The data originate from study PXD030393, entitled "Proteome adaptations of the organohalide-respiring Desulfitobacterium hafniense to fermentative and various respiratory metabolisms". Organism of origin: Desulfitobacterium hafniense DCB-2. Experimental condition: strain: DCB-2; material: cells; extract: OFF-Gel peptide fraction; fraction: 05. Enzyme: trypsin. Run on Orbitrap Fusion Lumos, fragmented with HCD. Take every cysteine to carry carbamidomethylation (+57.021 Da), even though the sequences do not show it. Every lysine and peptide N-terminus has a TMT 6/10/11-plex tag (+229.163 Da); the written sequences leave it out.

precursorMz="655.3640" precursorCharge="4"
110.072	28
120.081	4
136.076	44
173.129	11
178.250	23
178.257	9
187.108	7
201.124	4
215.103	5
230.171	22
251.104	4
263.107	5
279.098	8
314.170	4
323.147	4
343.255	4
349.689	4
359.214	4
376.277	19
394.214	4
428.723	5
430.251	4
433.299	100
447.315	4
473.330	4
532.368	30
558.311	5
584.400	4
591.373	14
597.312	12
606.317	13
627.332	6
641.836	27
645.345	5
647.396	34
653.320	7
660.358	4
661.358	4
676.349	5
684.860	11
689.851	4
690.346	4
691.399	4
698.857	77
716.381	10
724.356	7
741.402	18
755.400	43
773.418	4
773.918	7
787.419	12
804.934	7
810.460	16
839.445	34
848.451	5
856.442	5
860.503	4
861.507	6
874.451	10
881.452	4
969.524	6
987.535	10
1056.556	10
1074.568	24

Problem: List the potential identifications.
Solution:
1. EAQSAASLSHANIVSIYDVGK: secure, 99%

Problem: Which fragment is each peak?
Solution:
mz,ion
433.299,y2
698.857,b12++
136.076,immonium Y
755.400,b13++
839.445,b15-H2O++
647.396,y4
532.368,y3
110.072,immonium H
641.836,b11++
1074.568,b9
230.171,intact tag
376.277,y1
810.460,y5
606.317,b10++
597.312,b10-H2O++
787.419,b6
173.129,internal-SL-CO
874.451,b7
716.381,b5
1056.556,b9-H2O
987.535,b8
279.098,internal-YD
804.934,b14++
187.108,internal-VS
969.524,b8-H2O
627.332,b4-H2O
848.451,b15++
856.442,b7-H2O
215.103,internal-DV
558.311,b3
645.345,b4
201.124,internal-SL
359.214,b1
251.104,internal-YD-CO
430.251,b2
323.147,internal-HAN
690.346,b12-NH3++
689.851,b12-H2O++

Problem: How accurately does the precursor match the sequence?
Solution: Computed m/z 655.3602, giving +5.8 ppm error.

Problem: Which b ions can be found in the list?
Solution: b1, b2, b3, b4, b5, b6, b7, b8, b9, b10, b11, b12, b13, b14 and b15.

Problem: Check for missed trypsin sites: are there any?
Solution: No.